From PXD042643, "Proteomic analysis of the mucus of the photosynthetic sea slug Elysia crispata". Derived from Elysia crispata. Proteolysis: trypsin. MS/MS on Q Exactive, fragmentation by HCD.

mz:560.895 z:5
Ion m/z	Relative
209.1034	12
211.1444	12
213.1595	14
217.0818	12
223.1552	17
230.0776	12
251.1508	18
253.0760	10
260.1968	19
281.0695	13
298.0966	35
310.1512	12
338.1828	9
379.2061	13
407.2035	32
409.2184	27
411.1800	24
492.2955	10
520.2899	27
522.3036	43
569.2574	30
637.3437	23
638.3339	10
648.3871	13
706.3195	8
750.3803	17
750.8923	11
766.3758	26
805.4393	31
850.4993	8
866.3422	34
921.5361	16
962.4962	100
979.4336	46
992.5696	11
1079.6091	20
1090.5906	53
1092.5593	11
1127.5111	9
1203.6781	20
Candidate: VLC[+57.0215]HPLENDLPTAHIKPVEDLAYR
Conf.: 90%
Modified residues: carbamidomethylation on C3 | Share of listed intensity explained: 53% | Cleavages seen: 9 of 23 | Precursor neutral mass: 2799.439 Da
Fragment matches: 338.1828: y2; 409.2184: y3; 522.3036: y4; 766.3758: y6; 962.4962: y8; 1090.5906: y9; 1203.6781: y10; 805.4393: y14^2+; 213.1595: b2; 310.1512: int(TAH); 407.2035: int(PTAH); 411.1800: int(LC[+57.0215]H); 520.2899: int(PTAHI); 569.2574: int(PLEND); 648.3871: int(PTAHIK)